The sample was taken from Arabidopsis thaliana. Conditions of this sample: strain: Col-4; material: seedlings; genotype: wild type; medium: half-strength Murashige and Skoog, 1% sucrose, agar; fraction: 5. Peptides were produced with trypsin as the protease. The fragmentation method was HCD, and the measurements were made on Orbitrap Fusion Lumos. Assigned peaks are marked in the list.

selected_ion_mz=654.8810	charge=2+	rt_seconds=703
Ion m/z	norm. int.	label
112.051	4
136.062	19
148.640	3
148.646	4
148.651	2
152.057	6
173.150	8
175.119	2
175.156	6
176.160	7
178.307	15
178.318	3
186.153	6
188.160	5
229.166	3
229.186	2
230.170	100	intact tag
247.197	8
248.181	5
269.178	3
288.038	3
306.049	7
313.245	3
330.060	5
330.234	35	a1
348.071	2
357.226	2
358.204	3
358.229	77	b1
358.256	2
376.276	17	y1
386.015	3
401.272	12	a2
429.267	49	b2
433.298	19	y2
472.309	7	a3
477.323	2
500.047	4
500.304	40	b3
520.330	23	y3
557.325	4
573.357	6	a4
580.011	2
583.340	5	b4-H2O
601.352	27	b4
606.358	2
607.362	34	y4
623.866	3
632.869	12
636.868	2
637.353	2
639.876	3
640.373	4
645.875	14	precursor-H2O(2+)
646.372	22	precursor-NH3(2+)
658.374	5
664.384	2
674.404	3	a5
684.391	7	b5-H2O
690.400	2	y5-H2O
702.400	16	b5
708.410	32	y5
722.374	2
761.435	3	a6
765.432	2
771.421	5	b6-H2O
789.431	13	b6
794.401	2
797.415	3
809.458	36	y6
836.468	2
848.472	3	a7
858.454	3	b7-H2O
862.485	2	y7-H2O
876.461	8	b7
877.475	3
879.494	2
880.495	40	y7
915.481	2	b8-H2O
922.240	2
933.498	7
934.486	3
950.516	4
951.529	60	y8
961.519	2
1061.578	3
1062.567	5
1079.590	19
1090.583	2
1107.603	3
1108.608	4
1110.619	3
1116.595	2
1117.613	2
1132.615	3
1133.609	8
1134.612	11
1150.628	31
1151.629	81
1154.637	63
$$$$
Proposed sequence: (+229.16)-QAATTSSGK(+229.16), 99%
Monoisotopic mass: 1307.7451 Da
Mass error: +1.8 ppm
Intensity explained: 61%
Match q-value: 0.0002
Protein's organism: Arabidopsis thaliana
Residues whose order the peaks leave open: none